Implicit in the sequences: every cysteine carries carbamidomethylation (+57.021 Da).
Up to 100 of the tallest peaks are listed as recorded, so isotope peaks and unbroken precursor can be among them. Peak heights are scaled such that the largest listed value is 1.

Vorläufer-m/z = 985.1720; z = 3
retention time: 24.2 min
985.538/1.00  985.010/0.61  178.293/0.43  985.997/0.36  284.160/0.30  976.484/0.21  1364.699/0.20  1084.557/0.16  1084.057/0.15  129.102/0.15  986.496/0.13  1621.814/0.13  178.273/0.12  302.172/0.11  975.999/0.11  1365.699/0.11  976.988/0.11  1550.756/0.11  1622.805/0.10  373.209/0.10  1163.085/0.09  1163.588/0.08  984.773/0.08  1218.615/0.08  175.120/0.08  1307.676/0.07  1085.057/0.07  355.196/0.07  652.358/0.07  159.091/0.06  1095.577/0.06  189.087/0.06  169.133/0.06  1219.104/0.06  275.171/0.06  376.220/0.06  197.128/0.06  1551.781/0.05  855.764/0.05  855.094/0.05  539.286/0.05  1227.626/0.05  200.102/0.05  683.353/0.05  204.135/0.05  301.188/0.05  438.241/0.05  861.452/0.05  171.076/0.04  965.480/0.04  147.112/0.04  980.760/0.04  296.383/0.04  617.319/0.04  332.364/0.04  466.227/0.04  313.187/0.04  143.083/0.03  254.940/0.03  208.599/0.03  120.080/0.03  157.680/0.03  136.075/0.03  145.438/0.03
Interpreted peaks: 284.160 is b_3-H2O; 1364.699 is y_13; 1084.557 is y_20 2+ isotope; 1084.057 is y_20 2+; 129.102 is y_1-H2O; 1621.814 is y_15; 302.172 is b_3; 1365.699 is y_13 isotope; 1550.756 is y_14; 1622.805 is y_15 isotope; 373.209 is b_4; 1163.085 is y_22 2+; 1163.588 is y_22 2+ isotope; 1218.615 is y_23-NH3 2+; 1307.676 is y_12; 1085.057 is y_20 2+ 2nd isotope; 355.196 is b_4-H2O; 652.358 is y_6; 159.091 is immonium W; 189.087 is b_2; 169.133 is PV-CO internal; 275.171 is y_3; 376.220 is y_4; 197.128 is PV internal; 539.286 is y_5; 200.102 is AQ internal; 204.135 is y_2; 171.076 is b_2-H2O; 147.112 is y_1; 313.187 is LAQ internal; 136.075 is immonium Y
Top hit: STLAQQGTPVYSVAWGPDSEKVLYTAGK 0.99
Modified residues: none; Calculated mass: 2952.4869 Da; Mass error: +2.5 ppm; Bonds covered: 15 of 27; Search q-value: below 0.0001; From protein: Intraflagellar transport protein 80 homolog (Ift80, Q8K057); Residues: 141-168; Measured neutral mass: 2952.494 Da; Residues the ladder does not order: S1-T2, G7-T8, P9-V13, P17-V22

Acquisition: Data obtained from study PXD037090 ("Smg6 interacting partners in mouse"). Organism of origin: Mus musculus. Recorded for this sample: material: chromatoid body from testis; genotype: Smg6 germ-cell conditional knockout (Ngn3-Cre); extract: DDX4 immunoprecipitation (chromatoid body isolation). enzyme=trypsin. Acquired on LTQ Orbitrap Elite with HCD.